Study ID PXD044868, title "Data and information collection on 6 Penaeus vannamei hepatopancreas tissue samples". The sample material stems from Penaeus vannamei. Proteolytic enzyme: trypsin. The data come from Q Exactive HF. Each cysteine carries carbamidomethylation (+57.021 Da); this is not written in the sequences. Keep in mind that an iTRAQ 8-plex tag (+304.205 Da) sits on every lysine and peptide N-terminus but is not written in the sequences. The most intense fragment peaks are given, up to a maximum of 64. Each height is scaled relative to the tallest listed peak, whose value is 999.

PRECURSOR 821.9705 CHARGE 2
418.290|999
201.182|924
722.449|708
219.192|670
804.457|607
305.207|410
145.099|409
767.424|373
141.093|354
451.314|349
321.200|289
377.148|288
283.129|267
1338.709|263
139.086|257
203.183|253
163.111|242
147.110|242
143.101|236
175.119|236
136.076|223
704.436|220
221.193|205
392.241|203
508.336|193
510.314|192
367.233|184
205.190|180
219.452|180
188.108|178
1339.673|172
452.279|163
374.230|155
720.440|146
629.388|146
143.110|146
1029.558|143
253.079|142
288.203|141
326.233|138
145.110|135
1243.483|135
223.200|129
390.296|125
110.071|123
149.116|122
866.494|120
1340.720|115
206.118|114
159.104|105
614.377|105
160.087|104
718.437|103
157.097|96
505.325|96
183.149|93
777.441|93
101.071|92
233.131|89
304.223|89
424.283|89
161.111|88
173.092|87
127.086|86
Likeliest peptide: SLFDVYYK
Reliability: highly likely, 90%
Modified residues: only the fixed ones
Theoretical neutral mass: 1641.9228 Da
Error: +2.2 ppm
Backbone bonds with an ion: 6 of 7
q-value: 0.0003
Protein: Sphingomyelin phosphodiesterase (C7M84_010763, A0A423T323)
Observed mass: 1641.926 Da
Order not shown by the fragments: F3-D4
What each peak is: 136.076 is imm Y; 392.241 is b1; 451.314 is y1; 505.325 is b2; 614.377 is y2; 767.424 is b4; 777.441 is y3; 866.494 is b5; 1029.558 is b6